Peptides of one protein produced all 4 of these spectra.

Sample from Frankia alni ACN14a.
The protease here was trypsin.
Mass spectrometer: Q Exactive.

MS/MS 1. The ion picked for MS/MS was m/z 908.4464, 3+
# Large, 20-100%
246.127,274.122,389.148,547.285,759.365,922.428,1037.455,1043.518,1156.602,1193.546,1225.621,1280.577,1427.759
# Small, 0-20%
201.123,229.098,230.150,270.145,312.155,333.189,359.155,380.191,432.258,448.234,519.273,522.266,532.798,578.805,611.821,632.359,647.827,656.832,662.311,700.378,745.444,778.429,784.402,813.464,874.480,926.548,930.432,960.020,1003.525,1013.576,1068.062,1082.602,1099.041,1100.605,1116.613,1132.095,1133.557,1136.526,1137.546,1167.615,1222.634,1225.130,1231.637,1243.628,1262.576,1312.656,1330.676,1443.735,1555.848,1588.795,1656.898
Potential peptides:
1) DDPGLRFELLSSLSGVDYPDDVTGR (99%)
Peak identities: 759.365 [y7], 1037.455 [y9], 922.428 [y8], 1280.577 [y12], 1193.546 [y11], 1225.621 [b11-H2O], 1043.518 [b9], 547.285 [y5], 1156.602 [b10], 1330.676 [b12], 578.805 [b10++], 1312.656 [b12-H2O], 432.258 [y4], 1136.526 [y10], 930.432 [b8], 662.311 [y6], 522.266 [b9++], 1243.628 [b11], 201.123 [LS internal], 359.155 [SGVD internal], 700.378 [PGLRFE internal], 333.189 [y3], 1262.576 [y12-H2O], 656.832 [b12-H2O++]

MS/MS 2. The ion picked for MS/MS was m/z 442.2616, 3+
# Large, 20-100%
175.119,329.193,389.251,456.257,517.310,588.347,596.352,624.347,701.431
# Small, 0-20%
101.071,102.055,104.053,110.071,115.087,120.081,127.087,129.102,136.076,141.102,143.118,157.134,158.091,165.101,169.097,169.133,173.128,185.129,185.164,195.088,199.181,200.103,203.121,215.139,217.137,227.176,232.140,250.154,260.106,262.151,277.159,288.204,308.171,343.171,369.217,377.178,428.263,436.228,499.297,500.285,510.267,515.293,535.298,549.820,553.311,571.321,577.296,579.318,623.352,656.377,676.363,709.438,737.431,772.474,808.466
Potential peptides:
1) REGLPALAQTLR (99%)
Peak identities: 624.347 [b6], 588.347 [y5], 456.257 [b4], 517.310 [y4], 175.119 [y1], 596.352 [a6], 389.251 [y3], 701.431 [y6], 737.431 [b7], 428.263 [a4], 709.438 [a7], 535.298 [b5-H2O], 277.159 [b5++], 500.285 [y4-NH3], 772.474 [y7], 288.204 [y2], 158.091 [y1-NH3], 250.154 [y4-H2O++], 571.321 [y5-NH3], 157.134 [AL-CO internal], 200.103 [AQ internal], 499.297 [y4-H2O], 215.139 [TL internal], 169.097 [PA internal], 101.071 [Imm-Q], 343.171 [b3], 553.311 [b5], 808.466 [b8], 185.129 [AL internal], 369.217 [b7++], 141.102 [PA-CO internal], 102.055 [Imm-E]

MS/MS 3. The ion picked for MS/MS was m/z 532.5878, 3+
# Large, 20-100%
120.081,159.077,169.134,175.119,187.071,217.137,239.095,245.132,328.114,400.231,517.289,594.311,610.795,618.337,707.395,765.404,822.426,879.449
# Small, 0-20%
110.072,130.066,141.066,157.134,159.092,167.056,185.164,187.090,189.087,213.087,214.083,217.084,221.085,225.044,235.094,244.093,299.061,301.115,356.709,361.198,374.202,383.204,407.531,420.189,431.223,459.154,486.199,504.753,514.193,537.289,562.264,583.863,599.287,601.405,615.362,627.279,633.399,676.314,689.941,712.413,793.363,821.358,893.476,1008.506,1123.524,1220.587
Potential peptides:
1) IMMPDDWIGHPQR (99%)
Peak identities: 217.137 [a2], 594.311 [y5], 400.231 [y3], 245.132 [b2], 610.795 [y10++], 175.119 [y1], 328.114 [PDD internal], 707.395 [y6], 893.476 [y7], 514.193 [PDDW internal], 537.289 [y4], 1008.506 [y8], 1220.587 [y10], 1123.524 [y9], 159.092 [Imm-W], 110.072 [Imm-H], 676.314 [y11++], 562.264 [y9++], 213.087 [PD internal], 504.753 [y8++], 407.531 [y10+++], 383.204 [y3-NH3], 627.279 [PDDWI internal], 459.154 [MPDD internal]

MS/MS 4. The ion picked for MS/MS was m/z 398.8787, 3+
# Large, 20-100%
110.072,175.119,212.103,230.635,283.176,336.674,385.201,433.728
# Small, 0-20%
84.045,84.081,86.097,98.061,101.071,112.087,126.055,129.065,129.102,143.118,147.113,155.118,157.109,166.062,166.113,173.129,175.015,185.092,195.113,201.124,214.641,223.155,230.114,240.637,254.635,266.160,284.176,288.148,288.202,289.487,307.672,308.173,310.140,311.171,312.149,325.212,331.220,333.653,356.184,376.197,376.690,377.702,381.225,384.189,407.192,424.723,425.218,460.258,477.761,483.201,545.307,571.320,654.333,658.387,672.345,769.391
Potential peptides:
1) GATVPPPDERR (99%)
Peak identities: 433.728 [y7++], 385.201 [y6++], 175.119 [y1], 212.103 [b3-H2O], 230.635 [y3++], 336.674 [y5++], 173.129 [TV-CO internal], 230.114 [b3], 101.071 [a2], 112.087 [Imm-R-NH3], 129.065 [b2], 166.113 [y2++], 425.218 [y7-NH3++], 311.171 [b4-H2O], 376.197 [y6-H2O++], 376.690 [y6-NH3++], 672.345 [y5], 407.192 [PPPD internal], 424.723 [y7-H2O++], 331.220 [y2], 654.333 [y5-H2O], 460.258 [y3], 288.148 [y4++], 195.113 [PP internal], 157.109 [y1-H2O], 310.140 [PPD internal], 201.124 [TV internal], 769.391 [y6], 84.045 [Imm-E-H2O]

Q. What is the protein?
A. NADH-quinone oxidoreductase subunit C (nuoC, Q0RRW6).

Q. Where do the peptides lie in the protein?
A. REGLPALAQTLR (111-122), DDPGLRFELLSSLSGVDYPDDVTGR (123-147), IMMPDDWIGHPQR (211-223), GATVPPPDERR (237-247).

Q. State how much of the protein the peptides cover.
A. Sequence coverage is 24% (61 of 250 residues).